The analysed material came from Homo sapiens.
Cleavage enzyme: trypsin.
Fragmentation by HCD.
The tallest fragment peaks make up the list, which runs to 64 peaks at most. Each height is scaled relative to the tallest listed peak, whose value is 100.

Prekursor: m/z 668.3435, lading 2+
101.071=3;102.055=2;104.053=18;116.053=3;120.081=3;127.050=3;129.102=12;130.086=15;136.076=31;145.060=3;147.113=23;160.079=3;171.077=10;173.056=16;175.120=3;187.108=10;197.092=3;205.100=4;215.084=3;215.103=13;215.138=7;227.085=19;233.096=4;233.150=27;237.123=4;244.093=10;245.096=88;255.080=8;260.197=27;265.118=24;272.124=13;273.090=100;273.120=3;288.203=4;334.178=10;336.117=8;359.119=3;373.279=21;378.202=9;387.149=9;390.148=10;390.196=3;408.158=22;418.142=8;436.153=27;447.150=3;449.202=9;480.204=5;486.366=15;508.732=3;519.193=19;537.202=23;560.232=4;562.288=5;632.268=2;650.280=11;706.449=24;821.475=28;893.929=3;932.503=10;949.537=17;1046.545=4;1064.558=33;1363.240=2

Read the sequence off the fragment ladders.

The precursor appears at m/z 668.3435 with charge 2+; its neutral mass is 1334.672 Da.

y series, reading in from the C-terminus, initial value water plus a proton (19.018):
y1 147.113: +128.095 = K
y2 260.197: +113.084 = L/I
y3 373.279: +113.082 = L/I
y4 486.366: +113.087 = L/I
y6 706.449: +220.083 = a gap, perhaps G + Y
y7 821.475: +115.026 = D
y8 949.537: +128.062 = Q
y9 1064.558: +115.021 = D
From the last y ion to the whole peptide (MH+): 271.12 = a gap, perhaps D + R

From a start of one proton (1.007), the b ions read from the N-terminal end:
b2 173.056: +172.049 = a gap, perhaps D + G
b3 272.124: +99.068 = V
b4 387.149: +115.025 = D

Reading, N- to C-terminus: <172.049>VDQD<220.083>LLLK (unresolved stretches are given as masses). L stands for leucine or isoleucine, which have the same mass.

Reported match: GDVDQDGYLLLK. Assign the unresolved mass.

GD weighs 172.048, for the gap of 172.049.
GY weighs 220.085, for the gap of 220.083.
Peptide mass: 1334.672 Da (calculated).

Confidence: confident
Peak assignments: Q immonium 101.07, y1-H2O 129.10, y1-NH3 130.09, Y immonium 136.08, a2 145.06, y1 147.11, b2 173.06, y2 260.20, b3 272.12, GYL internal 334.18, DGY internal 336.12, DQD internal 359.12, y3 373.28, b4 387.15, DGYL internal 449.20, y4 486.37, y6 706.45, y7 821.48, y8-NH3 932.50, y8 949.54, y9-H2O 1046.55, y9 1064.56